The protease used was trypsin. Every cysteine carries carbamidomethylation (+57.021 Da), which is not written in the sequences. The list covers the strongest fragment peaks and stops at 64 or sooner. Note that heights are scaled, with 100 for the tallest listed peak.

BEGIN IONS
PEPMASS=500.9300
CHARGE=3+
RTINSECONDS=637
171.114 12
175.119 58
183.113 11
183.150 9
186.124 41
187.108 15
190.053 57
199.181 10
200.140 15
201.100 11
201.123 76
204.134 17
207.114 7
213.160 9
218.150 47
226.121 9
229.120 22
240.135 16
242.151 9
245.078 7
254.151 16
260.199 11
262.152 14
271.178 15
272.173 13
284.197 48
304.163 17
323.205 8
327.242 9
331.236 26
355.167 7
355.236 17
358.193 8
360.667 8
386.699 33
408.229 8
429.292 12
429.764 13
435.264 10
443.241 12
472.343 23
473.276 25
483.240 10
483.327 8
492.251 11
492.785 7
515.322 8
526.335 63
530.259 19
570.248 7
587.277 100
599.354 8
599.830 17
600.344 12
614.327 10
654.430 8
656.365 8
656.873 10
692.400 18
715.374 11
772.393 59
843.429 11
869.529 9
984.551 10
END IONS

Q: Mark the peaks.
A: [(526.335, "y5"), (190.053, "b1"), (186.124, "y2-H2O"), (204.134, "y2"), (599.830, "y11++"), (187.108, "y2-NH3"), (984.551, "y9"), (435.264, "y8++"), (869.529, "y8"), (656.365, "y12++"), (654.430, "y6")]

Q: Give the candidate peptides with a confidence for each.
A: (ac)-M(ox)LDVDSQKPPKGK - 99%

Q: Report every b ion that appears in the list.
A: b1.

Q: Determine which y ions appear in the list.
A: y2, y5, y6, y8, y9, y11 and y12.

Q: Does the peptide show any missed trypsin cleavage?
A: 1 (after K11).

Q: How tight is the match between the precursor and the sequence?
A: By calculation the m/z is 500.9291, which means an error of +1.9 ppm.